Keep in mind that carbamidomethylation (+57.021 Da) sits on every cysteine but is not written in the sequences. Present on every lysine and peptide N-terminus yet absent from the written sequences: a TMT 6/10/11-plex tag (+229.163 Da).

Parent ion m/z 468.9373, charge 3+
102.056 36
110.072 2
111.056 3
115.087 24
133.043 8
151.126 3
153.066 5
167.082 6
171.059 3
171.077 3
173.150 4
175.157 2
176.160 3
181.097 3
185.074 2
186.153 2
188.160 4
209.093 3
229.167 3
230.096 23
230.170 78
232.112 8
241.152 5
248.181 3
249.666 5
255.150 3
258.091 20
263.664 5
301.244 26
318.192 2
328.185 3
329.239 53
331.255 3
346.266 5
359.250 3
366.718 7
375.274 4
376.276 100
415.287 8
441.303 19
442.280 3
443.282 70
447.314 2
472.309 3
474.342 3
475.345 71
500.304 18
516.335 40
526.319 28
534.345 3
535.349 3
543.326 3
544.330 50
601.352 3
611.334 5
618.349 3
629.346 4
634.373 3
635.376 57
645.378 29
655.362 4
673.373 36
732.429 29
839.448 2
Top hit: VNTEPCVK
Reliability: 99%
Runners-up: none
Modified residues: only the fixed ones; Monoisotopic mass: 1403.7848 Da; Mass error: +3.7 ppm; Intensity explained: 80%; Bonds covered: 7 of 7; Protein: Titin (Ttn, A2ASS6); Protein positions: 30092-30099; Species: Mus musculus; Residues the ladder does not order: none
Peak identities:
102.056 36 imm E
110.072 2 ?
111.056 3 ?
115.087 24 ?
133.043 8 imm C(cam)
151.126 3 ?
153.066 5 ?
167.082 6 ?
171.059 3 ?
171.077 3 ?
173.150 4 ?
175.157 2 ?
176.160 3 ?
181.097 3 ?
185.074 2 ?
186.153 2 ?
188.160 4 ?
209.093 3 ?
229.167 3 ?
230.096 23 internal PC-CO
230.170 78 tag ion
232.112 8 ?
241.152 5 ?
248.181 3 ?
249.666 5 ?
255.150 3 ?
258.091 20 internal PC
263.664 5 ?
301.244 26 a1
318.192 2 y3++
328.185 3 ?
329.239 53 b1
331.255 3 ?
346.266 5 ?
359.250 3 y1-NH3
366.718 7 y4++
375.274 4 ?
376.276 100 y1
415.287 8 a2
441.303 19 ?
442.280 3 ?
443.282 70 b2
447.314 2 ?
472.309 3 ?
474.342 3 ?
475.345 71 y2
500.304 18 ?
516.335 40 a3
526.319 28 b3-H2O
534.345 3 ?
535.349 3 ?
543.326 3 ?
544.330 50 b3
601.352 3 ?
611.334 5 ?
618.349 3 y3-NH3
629.346 4 ?
634.373 3 ?
635.376 57 y3
645.378 29 a4
655.362 4 b4-H2O
673.373 36 b4
732.429 29 y4
839.448 2 ?

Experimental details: Source organism: Mus musculus. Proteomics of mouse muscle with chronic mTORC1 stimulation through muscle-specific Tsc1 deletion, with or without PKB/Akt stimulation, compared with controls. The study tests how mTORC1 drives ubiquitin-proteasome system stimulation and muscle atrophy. Conditions of this sample: material: skeletal muscle. Proteins were subjected to digestion with trypsin. Acquisition instrument: Q Exactive HF.